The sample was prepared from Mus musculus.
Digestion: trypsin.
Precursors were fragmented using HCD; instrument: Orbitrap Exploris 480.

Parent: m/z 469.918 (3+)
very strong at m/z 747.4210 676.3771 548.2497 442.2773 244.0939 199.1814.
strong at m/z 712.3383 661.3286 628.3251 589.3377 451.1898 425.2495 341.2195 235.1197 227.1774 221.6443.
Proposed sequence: HPTDPLASFPGLR
Est. probability: 0.99
Next best: none
Bond coverage: 7 of 12
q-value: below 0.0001
Protein: Protein THEMIS2 (Themis2, Q91YX0)
Residues: 465-477
Species: Mus musculus
Observed mass: 1406.732 Da
Order taken from the database: H1-P2, T3-D4, P10-R13
Fragment assignments: 221.6443 = y_4(2+), 235.1197 = b_2, 425.2495 = y_4-17, 442.2773 = y_4, 451.1898 = b_4, 548.2497 = b_5, 589.3377 = y_5, 661.3286 = b_6, 676.3771 = y_6, 747.4210 = y_7